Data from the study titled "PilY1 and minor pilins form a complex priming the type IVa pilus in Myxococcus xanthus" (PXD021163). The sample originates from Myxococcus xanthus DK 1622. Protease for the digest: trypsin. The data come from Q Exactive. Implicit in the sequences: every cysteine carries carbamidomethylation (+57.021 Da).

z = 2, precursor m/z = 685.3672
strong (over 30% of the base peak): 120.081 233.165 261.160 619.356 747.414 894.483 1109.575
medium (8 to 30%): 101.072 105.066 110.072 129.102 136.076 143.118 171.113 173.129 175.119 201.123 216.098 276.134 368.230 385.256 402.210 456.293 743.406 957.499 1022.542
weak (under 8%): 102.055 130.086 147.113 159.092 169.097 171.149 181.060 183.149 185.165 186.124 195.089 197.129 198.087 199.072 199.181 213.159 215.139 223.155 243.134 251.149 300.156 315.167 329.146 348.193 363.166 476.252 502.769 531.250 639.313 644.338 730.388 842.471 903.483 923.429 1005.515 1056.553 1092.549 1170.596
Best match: FLSQFQYAPLR
Confidence: firm, 99%
Mods: none; Calculated monoisotopic mass: 1368.7190 Da; Precursor error: +0.6 ppm; Explained intensity: 72%; Bond coverage: 8 of 10; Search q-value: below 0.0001; Protein match: [acyl-carrier-protein] S-malonyltransferase (fabD, Q1D5F1); Location: 567-577; Observed mass: 1368.720 Da; Order not fixed by the main ion series: F1-L2, P9-L10
Interpreted peaks: 175.119 [y1] | 385.256 [y3] | 456.293 [y4] | 619.356 [y5] | 747.414 [y6] | 894.483 [y7] | 1022.542 [y8] | 1109.575 [y9] | 261.160 [b2] | 348.193 [b3] | 476.252 [b4] | 368.230 [y3-NH3] | 730.388 [y6-NH3] | 1005.515 [y8-NH3] | 1092.549 [y9-NH3] | 233.165 [a2] | 169.097 [internal AP] | 173.129 [internal LS-CO] | 198.087 [internal SQ-H2O] | 201.123 [internal LS] | 216.098 [internal SQ] | 276.134 [internal QF] | 363.166 [internal SQF] | 101.072 [Imm-Q] | 120.081 [Imm-F] | 136.076 [Imm-Y]